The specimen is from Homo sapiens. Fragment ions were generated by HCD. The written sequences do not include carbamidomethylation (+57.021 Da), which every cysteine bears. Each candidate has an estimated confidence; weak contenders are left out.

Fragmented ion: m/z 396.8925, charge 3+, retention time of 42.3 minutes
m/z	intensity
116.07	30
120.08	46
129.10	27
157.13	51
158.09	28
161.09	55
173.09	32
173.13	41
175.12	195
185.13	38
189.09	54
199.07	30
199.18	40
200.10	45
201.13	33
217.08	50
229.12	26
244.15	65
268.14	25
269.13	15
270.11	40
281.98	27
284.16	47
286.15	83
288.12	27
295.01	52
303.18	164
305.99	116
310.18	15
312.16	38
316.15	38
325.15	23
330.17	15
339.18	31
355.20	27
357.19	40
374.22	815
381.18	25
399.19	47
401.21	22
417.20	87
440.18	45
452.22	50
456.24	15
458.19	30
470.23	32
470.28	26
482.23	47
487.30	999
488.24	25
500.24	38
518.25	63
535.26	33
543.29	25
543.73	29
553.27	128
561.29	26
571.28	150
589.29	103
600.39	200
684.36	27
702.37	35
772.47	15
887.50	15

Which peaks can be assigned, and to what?
ion	m/z
y1	175.12
y2	303.18
y3	374.22
y4	487.30
y4++	244.15
y5	600.39
y7	772.47
y8	887.50
b2	189.09
b4	417.20
b5	518.25
b6	589.29
b7	702.37
y1-NH3	158.09
y2-NH3	286.15
y3-NH3	357.19
y4-NH3	470.28
b3-H2O	284.16
b4-H2O	399.19
b5-H2O	500.24
b6-H2O	571.28
b7-H2O	684.36
a2	161.09
a6	561.29
int. AI-CO	157.13
int. TA	173.09
int. SL-CO	173.13
int. AI	185.13
int. DT-H2O	199.07
int. AQ	200.10
int. SL	201.13
int. DT	217.08
int. LD	229.12
int. DTA-H2O	270.11
int. DTA	288.12
int. LDT-H2O	312.16
int. SLD	316.15
int. LDT	330.17
int. LDTA	401.21

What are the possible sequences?
TSLDTAILAQR, 99%

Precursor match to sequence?
Calculated m/z: 396.8909; error: +3.9 ppm.

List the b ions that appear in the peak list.
b2, b4, b5, b6 and b7.

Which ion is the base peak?
The ion at m/z 487.30 is y4, corresponding to the last 4 residues (LAQR), charge 1+.

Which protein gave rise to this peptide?
Serine/threonine-protein kinase 40 (STK40, Q8N2I9), residues 421 to 431.